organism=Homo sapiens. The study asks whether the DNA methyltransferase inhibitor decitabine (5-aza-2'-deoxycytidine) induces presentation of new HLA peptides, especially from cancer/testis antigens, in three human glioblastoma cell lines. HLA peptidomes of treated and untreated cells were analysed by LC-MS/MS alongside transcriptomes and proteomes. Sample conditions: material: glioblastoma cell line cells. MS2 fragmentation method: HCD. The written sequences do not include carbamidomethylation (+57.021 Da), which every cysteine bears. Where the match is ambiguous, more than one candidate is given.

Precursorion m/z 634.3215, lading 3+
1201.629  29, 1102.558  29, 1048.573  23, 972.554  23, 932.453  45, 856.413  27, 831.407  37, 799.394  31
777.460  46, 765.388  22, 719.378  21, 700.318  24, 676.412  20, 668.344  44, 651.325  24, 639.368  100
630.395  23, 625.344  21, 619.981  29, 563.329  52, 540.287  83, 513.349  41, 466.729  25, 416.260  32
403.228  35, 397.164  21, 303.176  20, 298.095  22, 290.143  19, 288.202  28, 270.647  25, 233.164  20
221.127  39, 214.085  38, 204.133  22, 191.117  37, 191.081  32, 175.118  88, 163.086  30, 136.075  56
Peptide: (carb)-FICHVVGITYQHIDR (0.99)
Mods: carbamylation on the N-terminus | Theoretical neutral mass: 1899.9414 Da | Precursor error: +0.7 ppm | Intensity explained: 52% | Backbone bonds with an ion: 12 of 14 | Species: Homo sapiens | Stretches of unproven order: I2-C3, H4-V5
Identified fragments:
Imm-Y	136.08
a1	163.09
y1	175.12
b1	191.08
y4(2+)	270.65
y2	290.14
CH internal	298.10
CHV internal	397.16
y3	403.23
y7(2+)	466.73
y4	540.29
y5	668.34
b5	700.32
y12(2+)	719.38
b6	799.39
y6	831.41
b7	856.41
y7	932.45
y9	1102.56
y10	1201.63